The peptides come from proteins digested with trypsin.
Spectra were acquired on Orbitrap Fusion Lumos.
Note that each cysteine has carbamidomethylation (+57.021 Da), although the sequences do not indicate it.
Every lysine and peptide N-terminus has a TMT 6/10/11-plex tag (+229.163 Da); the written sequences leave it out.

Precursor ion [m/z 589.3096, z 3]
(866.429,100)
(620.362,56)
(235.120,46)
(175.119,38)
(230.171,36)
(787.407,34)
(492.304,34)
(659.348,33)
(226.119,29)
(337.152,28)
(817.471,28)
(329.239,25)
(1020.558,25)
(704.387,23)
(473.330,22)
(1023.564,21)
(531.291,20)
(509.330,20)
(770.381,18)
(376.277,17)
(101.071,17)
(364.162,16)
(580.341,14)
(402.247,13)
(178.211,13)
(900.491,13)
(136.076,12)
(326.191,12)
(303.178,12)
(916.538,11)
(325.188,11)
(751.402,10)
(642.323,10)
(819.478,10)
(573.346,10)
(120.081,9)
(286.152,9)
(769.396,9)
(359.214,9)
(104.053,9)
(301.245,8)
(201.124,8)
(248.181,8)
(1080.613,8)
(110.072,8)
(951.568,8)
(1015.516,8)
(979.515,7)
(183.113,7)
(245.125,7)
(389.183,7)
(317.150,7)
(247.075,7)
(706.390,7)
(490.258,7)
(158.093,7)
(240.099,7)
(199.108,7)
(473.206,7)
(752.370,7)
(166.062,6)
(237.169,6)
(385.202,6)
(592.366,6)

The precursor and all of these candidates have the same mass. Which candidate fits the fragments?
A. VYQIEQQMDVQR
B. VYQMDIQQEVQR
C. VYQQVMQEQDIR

B

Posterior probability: 99%
What each peak is:
mz,ion
101.071,imm(Q)
104.053,imm(M)
136.076,imm(Y)
158.093,y1-NH3
175.119,y1
230.171,tag ion
247.075,internal MD
286.152,y2-NH3
301.245,a1
303.178,y2
329.239,b1
385.202,y6-H2O++
402.247,y3
492.304,b2
531.291,y4
592.366,a3
620.362,b3
642.323,y5-NH3
659.348,y5
751.402,b4
769.396,y6-H2O
770.381,y6-NH3
787.407,y6
866.429,b5
900.491,y7
979.515,b6
1015.516,y8